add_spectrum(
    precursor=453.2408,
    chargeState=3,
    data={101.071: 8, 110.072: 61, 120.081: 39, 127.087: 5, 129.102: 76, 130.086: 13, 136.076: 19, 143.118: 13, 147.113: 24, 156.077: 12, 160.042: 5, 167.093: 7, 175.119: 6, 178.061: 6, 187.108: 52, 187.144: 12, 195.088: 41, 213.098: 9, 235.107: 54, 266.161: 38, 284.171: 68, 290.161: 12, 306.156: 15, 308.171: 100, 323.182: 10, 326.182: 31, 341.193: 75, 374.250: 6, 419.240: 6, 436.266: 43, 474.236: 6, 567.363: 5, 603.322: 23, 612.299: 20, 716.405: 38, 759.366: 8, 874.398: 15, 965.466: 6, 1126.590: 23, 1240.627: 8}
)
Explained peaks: y1 (175.119), y3 (374.250), y5 (603.322), y6 (716.405), y10-NH3 (1126.590), a2 (187.108), imm(Q) (101.071)
Assignment: DVQDAILNDAKR
Match probability: 90%
Modified residues: none | Calculated monoisotopic mass: 1356.6997 Da | Error: +0.6 ppm | Observed mass: 1356.701 Da

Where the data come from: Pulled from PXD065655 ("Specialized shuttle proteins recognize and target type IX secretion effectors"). The sample under study is from Flavobacterium johnsoniae. Conditions of this sample: strain: CJ1827 (streptomycin-resistant derivative of ATCC 17061); material: cell lysate; medium: Casitone Yeast Extract (CYE); extract: anti-GFP co-immunoprecipitation after DSSO cross-linking. Digestion protease: trypsin. The peptides were measured on Q Exactive Plus. Fragment peaks have been charge-reduced to 1+ wherever their charge could be determined.